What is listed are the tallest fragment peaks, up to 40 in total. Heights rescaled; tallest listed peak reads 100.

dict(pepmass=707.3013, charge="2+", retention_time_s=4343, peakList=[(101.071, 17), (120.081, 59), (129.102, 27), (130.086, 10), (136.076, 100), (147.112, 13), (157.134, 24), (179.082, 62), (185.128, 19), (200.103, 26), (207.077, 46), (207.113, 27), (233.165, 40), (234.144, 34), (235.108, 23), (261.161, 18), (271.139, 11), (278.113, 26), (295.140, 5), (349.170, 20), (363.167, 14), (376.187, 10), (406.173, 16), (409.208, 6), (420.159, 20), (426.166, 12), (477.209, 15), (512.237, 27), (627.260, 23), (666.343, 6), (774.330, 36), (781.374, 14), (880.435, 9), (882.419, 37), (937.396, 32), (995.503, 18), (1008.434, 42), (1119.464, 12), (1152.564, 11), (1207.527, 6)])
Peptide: [Carbamyl]-YAQAYFDYDSK
Probability correct: 90%
PTMs: carbamylation on the N-terminus | Formula: C65H84N14O22 | Calculated monoisotopic mass: 1412.5885 Da | Mass error: -0.3 ppm | Matched intensity: 75% | Backbone bonds with an ion: 10 of 10 | Source protein: Pyruvate:ferredoxin oxidoreductase (pfo, Q183B6) | Location: 447-457 | Taxon: Clostridioides difficile | Neutral mass: 1412.588 Da | Stretches of unproven order: none
Interpreted peaks:
imm Q 101.071
imm F 120.081
y_1-18 129.102
y_1-17 130.086
imm Y 136.076
y_1 147.112
a_1 179.082
int(AQ) 200.103
b_1 207.077
int(AY-28) 207.113
y_2 234.144
int(AY) 235.108
int(AQA) 271.139
b_2 278.113
y_3 349.170
int(QAY) 363.167
b_3 406.173
int(YFD) 426.166
b_4 477.209
y_4 512.237
y_5 627.260
y_6 774.330
y_7 937.396
y_8 1008.434
y_9-17 1119.464
y_10 1207.527

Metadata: The biological material was derived from Clostridioides difficile 630. Sample details: strain: 630; material: spores; extract: total spore proteins, urea 8 M. Digestion: trypsin. Note that the data were acquired on Q Exactive HF with HCD fragmentation.